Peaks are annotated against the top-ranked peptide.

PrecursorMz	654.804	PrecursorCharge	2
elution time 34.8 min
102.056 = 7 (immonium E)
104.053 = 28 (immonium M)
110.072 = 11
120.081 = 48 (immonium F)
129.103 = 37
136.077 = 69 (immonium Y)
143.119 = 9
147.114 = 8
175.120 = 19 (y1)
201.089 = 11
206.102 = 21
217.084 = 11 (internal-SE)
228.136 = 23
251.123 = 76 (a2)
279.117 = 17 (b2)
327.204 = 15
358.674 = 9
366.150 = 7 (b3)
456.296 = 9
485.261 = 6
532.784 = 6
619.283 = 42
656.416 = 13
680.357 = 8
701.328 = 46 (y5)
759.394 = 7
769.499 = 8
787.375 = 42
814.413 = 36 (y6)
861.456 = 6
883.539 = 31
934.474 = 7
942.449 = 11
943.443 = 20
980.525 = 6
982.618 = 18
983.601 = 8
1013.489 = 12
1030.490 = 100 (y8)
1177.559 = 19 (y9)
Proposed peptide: MFSEISEYFR
Match confidence: 99%
Modifications: none
Matched intensity: 54%
Bonds covered: 6 of 9
Source protein: 2-oxoglutarate synthase subunit KorB (DEACI_2106, A0A8S0W836)
Protein positions: 1-10
Taxon: Acididesulfobacillus acetoxydans
Precursor neutral mass: 1307.593 Da
Order not fixed by the main ion series: S6-F9
Likely co-fragmented peptide: LNVVNLSLPALR/2 at m/z 654.91, with b2 228.14, b3 327.20, y4 456.30, y6 656.42, y7 769.50, y8 883.54

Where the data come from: Sample origin: Acididesulfobacillus acetoxydans. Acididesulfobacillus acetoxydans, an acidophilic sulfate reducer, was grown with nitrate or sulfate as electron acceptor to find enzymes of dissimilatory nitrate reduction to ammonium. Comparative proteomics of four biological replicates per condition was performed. The protease used was trypsin. Instrument and fragmentation method: Orbitrap Exploris 480, HCD.